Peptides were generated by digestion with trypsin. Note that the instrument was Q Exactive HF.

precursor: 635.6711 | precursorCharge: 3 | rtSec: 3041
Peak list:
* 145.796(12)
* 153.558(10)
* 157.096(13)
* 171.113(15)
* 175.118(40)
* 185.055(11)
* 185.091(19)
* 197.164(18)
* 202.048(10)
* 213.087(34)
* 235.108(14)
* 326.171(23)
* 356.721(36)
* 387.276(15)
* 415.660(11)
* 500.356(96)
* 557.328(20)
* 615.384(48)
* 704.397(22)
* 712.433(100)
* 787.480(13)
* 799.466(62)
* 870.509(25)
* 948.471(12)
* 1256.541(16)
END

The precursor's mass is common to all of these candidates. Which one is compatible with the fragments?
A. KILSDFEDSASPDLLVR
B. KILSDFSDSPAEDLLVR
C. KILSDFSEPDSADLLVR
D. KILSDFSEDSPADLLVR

Answer: A
Match counts for b and y ions: 11 for A, 6 for B, 6 for C and 7 for D.

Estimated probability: 99%
Annotated peaks: 712.433 is y6; 500.356 is y4; 799.466 is y7; 615.384 is y5; 175.118 is y1; 356.721 is y6++; 213.087 is int. PD; 870.509 is y8; 326.171 is int. PDL; 704.397 is b6; 557.328 is b5; 185.091 is int. SP; 387.276 is y3; 157.096 is int. SP-CO; 948.471 is b8